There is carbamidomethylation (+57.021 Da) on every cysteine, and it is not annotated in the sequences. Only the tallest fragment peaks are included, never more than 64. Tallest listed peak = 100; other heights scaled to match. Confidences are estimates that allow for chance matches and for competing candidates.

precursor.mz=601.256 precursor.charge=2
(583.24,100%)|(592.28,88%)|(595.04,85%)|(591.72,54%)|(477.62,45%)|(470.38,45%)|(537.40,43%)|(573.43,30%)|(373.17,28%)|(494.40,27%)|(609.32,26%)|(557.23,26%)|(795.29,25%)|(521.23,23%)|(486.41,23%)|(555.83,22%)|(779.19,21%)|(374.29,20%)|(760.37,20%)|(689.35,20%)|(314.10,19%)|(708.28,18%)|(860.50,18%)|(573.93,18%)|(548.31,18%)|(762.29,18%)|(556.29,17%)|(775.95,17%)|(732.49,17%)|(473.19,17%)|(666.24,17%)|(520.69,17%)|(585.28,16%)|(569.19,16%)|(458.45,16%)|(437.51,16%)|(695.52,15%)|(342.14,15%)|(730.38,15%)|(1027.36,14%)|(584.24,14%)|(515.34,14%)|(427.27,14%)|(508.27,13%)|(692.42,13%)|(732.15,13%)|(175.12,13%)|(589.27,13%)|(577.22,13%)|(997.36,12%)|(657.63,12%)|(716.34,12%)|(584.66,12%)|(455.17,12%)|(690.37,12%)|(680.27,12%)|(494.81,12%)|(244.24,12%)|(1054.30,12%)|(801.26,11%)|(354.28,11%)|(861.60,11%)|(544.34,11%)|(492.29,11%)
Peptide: FGSDDADGYVR (99%)
Elemental formula: C51H72N14O20
Calculated mass: 1200.5047 Da
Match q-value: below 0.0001
Source protein: Uncharacterized protein (AB1Y20_005065, A0AB34J337)
Neutral mass: 1200.497 Da
Peak assignments:
y1 175.12
y4 494.40
y5 609.32
y6 680.27
y7 795.29
y9 997.36
y10 1054.30
b7 708.28
b10 1027.36
precursor-H2O^2+ 592.28

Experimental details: Sample species: Prymnesium parvum. Sample conditions: strain: 12B1; material: lyophilized cell pellet; extract: tryptic peptides (urea/SDS lysate). Proteins were cut into peptides with trypsin. Fragment spectra were generated by CID and measured on Orbitrap Fusion. Fragment m/z values are accurate only to about 0.5.